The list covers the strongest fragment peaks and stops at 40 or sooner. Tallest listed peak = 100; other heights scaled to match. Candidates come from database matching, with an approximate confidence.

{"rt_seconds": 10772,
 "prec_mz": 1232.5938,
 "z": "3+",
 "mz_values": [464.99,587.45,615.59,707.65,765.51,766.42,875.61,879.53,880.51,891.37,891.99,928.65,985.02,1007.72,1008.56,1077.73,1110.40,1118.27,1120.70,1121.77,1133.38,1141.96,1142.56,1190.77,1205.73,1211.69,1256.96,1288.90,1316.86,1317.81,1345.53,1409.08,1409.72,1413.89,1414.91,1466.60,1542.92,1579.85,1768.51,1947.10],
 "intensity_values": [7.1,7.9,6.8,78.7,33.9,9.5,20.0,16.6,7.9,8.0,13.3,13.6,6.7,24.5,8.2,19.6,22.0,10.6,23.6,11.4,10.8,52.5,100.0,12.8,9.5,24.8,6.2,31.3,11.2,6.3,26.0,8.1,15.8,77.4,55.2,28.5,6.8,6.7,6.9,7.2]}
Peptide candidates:
#1 [TMT6plex]-K[TMT6plex]PEDWDEEM[Oxidation]DGEW[Dioxidation]EPPVIQNPEYK[TMT6plex] [0.65]
#2 [TMT6plex]-K[TMT6plex]PEDW[Dioxidation]DEEM[Oxidation]DGEWEPPVIQNPEYK[TMT6plex] [0.20]
Localization is not certain.
Protein: Calreticulin (CALR, P27797); Position in protein: 249-272; Organism: Homo sapiens; Observed mass: 3694.760 Da
Annotation, taking the likeliest candidate: y10^2 = 707.65, y10 = 1413.89, y10 M+1 = 1414.91, b14^2 = 1141.96, y4 = 765.51, b17^2 = 1288.90, b20^2 = 1466.60, b18^2 = 1345.53, b6-H2O = 1211.69, y6 = 1007.72, y7 = 1120.70, b10^2 = 875.61, b13^2 = 1077.73, y5 = 879.53, b4 = 928.65, b15^2 = 1190.77, y7 M+1 = 1121.77, y9 = 1316.86, b14-H2O^2 or b14-NH3^2 = 1133.38, y4 M+1 = 766.42, y6 M+1 = 1008.56, b19^2 = 1409.08, b1 = 587.45, y5 M+1 = 880.51, y14 = 1947.10, b4^2 = 464.99, b6^2 = 615.59, y11 = 1542.92, y9 M+1 = 1317.81

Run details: Sample organism: Homo sapiens. Sample details: run type: fraction series; strain: Jurkat; material: cells; health: T-cell acute lymphoblastic leukemia cell line; time: 4 hours; tmt channels: vehicle (DMSO) x3, ALV1 1 µM, ALV2 1 µM; fraction: 13. Cleavage enzyme: trypsin. Instrument = Orbitrap Fusion Lumos; fragmentation = CID. Fragments were measured at unit resolution, so match them within 0.5 m/z.